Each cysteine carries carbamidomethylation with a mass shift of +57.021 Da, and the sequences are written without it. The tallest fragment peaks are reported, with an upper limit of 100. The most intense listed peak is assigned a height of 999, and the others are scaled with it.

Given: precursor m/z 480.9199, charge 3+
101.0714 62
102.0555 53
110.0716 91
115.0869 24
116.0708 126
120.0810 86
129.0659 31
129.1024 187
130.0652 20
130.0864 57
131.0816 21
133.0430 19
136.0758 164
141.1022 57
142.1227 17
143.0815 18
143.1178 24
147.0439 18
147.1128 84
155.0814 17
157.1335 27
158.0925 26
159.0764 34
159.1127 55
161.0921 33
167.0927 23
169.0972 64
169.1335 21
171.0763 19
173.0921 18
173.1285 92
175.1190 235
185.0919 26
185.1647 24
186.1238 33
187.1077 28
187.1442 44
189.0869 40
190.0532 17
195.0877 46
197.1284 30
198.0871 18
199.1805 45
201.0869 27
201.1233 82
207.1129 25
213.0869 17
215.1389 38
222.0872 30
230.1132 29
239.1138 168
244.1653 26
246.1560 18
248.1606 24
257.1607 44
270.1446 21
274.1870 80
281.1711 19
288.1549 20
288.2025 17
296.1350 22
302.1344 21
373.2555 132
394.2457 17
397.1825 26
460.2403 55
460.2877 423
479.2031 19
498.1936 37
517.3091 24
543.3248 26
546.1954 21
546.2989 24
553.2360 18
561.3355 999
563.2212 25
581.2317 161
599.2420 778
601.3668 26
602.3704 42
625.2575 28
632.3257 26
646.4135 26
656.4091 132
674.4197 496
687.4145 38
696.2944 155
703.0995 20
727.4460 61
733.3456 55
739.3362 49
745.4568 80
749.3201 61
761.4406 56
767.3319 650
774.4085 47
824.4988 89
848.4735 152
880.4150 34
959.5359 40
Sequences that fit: {"THGTSDPALTSVVR": 0.99}
PTMs: none | Formula: C60H101N19O22 | Precursor error: +0.7 ppm | Cleavages seen: 11 of 13 | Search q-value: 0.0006 | Neutral mass: 1439.738 Da | Residues whose order the peaks leave open: T1-H2, S5-D6
Peaks accounted for: 561.3355 -> y5, 599.2420 -> b6, 767.3319 -> b8, 674.4197 -> y6, 460.2877 -> y4, 175.1190 -> y1, 239.1138 -> b2, 581.2317 -> b6-H2O, 696.2944 -> b7, 373.2555 -> y3, 656.4091 -> y6-H2O, 110.0716 -> imm H, 824.4988 -> y8-H2O, 745.4568 -> y7, 274.1870 -> y2, 169.0972 -> internal PA, 727.4460 -> y7-H2O, 749.3201 -> b8-H2O, 141.1022 -> internal PA-CO, 159.1127 -> internal SV-CO, 739.3362 -> a8, 195.0877 -> internal HG, 187.1442 -> internal LT-CO, 257.1607 -> y2-NH3, 189.0869 -> internal TS, 215.1389 -> internal LT, 159.0764 -> internal GT, 880.4150 -> b9, 161.0921 -> internal TS-CO, 197.1284 -> internal LT-H2O, 187.1077 -> internal SV, 158.0925 -> y1-NH3, 543.3248 -> y5-H2O, 185.0919 -> internal DP-CO, 397.1825 -> b4, 167.0927 -> internal HG-CO, 296.1350 -> b3, 131.0816 -> internal GT-CO, 270.1446 -> internal TSV-H2O, 288.1549 -> internal TSV, 171.0763 -> internal TS-H2O, 281.1711 -> y5++, 213.0869 -> internal DP

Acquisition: This sample is of Nicotiana benthamiana origin. Recorded for this sample: material: leaf; extract: streptavidin-enriched biotinylated proteins; treatment: biotin labelling; method: Q Exactive HF, top7; pooled peak list. Digested with trypsin. Note that fragments of known charge are reported as if singly charged.